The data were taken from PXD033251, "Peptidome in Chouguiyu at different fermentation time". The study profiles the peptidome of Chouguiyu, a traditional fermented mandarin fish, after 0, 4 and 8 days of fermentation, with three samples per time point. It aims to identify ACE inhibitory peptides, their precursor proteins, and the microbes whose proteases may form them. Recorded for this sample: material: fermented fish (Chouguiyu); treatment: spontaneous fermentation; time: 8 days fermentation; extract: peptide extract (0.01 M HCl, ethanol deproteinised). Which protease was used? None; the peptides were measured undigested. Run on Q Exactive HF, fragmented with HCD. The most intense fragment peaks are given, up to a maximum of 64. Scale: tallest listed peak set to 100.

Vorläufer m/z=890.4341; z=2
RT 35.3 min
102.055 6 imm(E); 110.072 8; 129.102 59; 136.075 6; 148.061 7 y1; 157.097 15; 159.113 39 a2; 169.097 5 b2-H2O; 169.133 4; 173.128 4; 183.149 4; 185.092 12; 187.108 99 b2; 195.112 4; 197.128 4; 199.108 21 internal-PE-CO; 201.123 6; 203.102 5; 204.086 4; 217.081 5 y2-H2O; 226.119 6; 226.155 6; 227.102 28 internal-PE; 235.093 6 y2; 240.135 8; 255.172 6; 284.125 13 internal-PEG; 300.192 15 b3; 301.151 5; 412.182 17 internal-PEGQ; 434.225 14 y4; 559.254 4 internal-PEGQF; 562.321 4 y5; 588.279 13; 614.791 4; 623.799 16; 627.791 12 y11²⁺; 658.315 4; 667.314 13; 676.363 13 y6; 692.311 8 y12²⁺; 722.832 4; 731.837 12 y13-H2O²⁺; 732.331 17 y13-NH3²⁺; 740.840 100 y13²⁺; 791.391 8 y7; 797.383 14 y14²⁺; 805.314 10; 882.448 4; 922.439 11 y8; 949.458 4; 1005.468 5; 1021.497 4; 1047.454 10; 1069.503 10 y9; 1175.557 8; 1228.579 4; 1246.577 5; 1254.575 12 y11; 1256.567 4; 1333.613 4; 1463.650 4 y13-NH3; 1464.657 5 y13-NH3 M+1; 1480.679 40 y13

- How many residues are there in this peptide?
  16 residues in total.

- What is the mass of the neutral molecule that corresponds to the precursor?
  In daltons, 1778.854, from (m/z − 1.00728) × 2.

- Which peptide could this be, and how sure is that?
  SVIPEGQFMDNKKASE
ID confidence: 99%
Close rivals: none